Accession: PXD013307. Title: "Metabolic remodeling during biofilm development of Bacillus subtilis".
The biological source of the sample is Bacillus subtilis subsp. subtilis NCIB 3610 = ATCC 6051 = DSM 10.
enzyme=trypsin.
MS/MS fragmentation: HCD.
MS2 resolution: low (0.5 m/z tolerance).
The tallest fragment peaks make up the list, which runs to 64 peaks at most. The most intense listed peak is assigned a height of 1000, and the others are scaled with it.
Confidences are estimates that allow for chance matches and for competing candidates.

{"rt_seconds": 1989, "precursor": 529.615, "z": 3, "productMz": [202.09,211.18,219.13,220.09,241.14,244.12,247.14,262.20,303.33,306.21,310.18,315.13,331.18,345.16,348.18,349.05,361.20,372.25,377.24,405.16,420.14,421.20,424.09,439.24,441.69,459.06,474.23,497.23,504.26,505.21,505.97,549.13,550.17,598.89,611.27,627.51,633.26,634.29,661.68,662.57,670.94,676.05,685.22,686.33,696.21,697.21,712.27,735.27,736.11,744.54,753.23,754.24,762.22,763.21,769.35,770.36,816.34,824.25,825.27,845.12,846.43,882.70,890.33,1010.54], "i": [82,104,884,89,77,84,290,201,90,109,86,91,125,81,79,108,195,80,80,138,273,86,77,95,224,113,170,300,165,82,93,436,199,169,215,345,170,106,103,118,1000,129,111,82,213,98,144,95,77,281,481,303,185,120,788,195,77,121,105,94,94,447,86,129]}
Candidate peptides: {"VFSGGEQLGTHLVSR": "99%"}
PTMs: none
Formula: C69H111N21O22
Theoretical neutral mass: 1585.8213 Da
Backbone bonds with an ion: 12 of 14
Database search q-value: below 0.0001
Protein match: Plipastatin synthase subunit D (ppsD, P94459)
Position in protein: 1759-1773
Protein's organism: Bacillus subtilis
Stretches of unproven order: G5-E6, S14-R15
Annotation:
a2 219.13
y2-H2O 244.12
b2 247.14
y2 262.20
a3 or y5²⁺ 306.21
y3 361.20
a5 420.14
y8²⁺ 441.69
y4 474.23
y9²⁺ 505.97
y11²⁺ 598.89
y5 611.27
y12²⁺ 627.51
y13²⁺ 670.94
y6 712.27
y14²⁺ 744.54
y7 769.35
y7 13C 770.36
y9 1010.54